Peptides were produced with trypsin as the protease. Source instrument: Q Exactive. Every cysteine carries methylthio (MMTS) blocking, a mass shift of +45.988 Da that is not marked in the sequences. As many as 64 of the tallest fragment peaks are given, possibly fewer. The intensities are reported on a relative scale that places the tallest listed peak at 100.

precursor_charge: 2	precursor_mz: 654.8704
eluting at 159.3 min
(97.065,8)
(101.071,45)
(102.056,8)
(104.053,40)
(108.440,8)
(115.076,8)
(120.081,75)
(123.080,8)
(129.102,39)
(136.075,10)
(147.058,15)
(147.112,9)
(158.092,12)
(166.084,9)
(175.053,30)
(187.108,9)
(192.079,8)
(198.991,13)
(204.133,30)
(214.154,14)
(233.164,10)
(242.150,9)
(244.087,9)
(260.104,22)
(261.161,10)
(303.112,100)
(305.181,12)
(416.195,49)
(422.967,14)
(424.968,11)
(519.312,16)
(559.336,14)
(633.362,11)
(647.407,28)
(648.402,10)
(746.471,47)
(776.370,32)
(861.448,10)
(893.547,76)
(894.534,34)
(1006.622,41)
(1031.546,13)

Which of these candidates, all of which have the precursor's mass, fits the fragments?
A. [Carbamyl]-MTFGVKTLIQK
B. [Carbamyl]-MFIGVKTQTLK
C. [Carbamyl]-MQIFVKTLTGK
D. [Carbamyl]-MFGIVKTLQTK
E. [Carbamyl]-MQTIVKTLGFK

[Carbamyl]-MQIFVKTLTGK, option C. Counting the matched b and y ions gives 2 for A, 2 for B, 11 for C, 2 for D and 4 for E.

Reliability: 85%
Assigned peaks:
303.112,b2
893.547,y8
120.081,immonium F
416.195,b3
746.471,y7
101.071,immonium Q
1006.622,y9
104.053,immonium M
129.102,y1-H2O
204.133,y2
175.053,b1
647.407,y6
519.312,y5
147.058,a1
214.154,internal-QI-CO
559.336,y10-NH3++
305.181,y3
261.161,internal-IF
233.164,internal-IF-CO
147.112,y1
187.108,y2-NH3
242.150,internal-QI